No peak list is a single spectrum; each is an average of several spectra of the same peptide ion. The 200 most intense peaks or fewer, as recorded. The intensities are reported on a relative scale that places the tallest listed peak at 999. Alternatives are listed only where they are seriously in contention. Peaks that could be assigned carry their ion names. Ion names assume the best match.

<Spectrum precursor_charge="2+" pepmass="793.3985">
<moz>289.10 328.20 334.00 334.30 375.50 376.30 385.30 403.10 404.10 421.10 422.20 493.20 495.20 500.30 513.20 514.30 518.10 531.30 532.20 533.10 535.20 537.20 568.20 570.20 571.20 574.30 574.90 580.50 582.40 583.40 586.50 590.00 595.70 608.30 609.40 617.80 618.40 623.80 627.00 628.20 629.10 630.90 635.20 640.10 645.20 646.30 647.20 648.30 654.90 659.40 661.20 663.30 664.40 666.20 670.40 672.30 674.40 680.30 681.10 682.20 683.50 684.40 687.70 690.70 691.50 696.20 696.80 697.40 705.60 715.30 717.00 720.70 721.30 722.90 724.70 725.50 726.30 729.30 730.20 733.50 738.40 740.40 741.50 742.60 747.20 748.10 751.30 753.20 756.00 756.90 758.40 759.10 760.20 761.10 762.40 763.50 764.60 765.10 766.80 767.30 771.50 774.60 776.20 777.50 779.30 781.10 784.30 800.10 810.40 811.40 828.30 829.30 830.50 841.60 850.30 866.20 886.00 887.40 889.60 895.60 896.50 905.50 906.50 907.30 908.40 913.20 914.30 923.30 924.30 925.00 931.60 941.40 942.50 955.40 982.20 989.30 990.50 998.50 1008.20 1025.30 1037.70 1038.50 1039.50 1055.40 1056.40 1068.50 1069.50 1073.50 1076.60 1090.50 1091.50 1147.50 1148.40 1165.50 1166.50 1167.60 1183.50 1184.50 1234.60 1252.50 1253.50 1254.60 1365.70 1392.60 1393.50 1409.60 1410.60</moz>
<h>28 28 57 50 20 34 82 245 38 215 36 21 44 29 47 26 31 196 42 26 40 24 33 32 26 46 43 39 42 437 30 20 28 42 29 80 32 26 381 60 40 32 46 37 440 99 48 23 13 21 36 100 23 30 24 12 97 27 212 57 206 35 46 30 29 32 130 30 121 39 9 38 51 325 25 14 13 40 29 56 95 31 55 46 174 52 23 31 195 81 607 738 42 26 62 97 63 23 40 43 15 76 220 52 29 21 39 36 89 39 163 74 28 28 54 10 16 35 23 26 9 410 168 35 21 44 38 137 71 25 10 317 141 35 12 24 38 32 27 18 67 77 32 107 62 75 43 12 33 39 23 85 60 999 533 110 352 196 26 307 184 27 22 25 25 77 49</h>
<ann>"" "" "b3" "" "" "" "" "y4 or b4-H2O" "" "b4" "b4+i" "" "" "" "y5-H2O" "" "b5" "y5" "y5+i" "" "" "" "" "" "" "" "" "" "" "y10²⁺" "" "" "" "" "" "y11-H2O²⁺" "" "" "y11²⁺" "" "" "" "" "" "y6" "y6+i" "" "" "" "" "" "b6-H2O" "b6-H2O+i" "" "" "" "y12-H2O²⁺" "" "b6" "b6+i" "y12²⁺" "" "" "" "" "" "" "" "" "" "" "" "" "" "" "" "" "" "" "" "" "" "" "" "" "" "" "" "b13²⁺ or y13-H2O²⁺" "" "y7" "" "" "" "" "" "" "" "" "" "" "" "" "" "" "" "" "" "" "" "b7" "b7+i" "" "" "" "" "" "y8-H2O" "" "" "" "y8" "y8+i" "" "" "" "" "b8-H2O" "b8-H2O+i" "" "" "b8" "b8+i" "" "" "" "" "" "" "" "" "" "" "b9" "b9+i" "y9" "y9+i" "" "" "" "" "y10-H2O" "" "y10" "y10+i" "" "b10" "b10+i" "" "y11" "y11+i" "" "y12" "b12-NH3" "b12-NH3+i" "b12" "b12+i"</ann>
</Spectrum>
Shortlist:
* GYLSPYFINKPETG - 99%
PTMs: none | Molecular formula: C75H108N16O22 | Cleavages seen: 10 of 13 | From protein: Chaperonin GroEL (groEL, P0A6F5) | Residues: 198-211 | Order taken from the database: G1-Y2, P11-E12, T13-G14

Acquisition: Source species: Escherichia coli. How were the ions fragmented? By CID. Expect fragment mass errors of up to 0.5 m/z.